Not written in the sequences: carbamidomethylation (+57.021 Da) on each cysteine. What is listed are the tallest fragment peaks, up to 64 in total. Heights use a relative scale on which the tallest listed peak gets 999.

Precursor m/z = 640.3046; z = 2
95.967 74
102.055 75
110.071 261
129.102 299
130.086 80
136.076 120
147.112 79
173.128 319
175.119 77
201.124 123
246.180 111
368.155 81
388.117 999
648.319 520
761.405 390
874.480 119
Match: EEM[Oxidation]LLSADEVK
Chance of being right: 90%
Alternatives: none in contention
PTMs: oxidation on M3
Monoisotopic mass: 1278.6013 Da
Explained intensity: 84%
Cleavages seen: 5 of 10
Source protein: Transcription termination factor Rho (rho, A0A4Y4B8I8)
Residues: 569-579
Assignments: b3-18 (388.117), y6 (648.319), y7 (761.405), int LS-28 (173.128), y1-18 (129.102), int LS (201.124), y8 (874.480), y2 (246.180), y1-17 (130.086), y1 (147.112), a1 (102.055)

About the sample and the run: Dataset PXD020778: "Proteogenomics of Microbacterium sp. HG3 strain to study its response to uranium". The sample comes from Microbacterium sp. Conditions of this sample: strain: HG3. Proteins were proteolysed with trypsin. Tandem mass spectra were obtained on Q Exactive HF.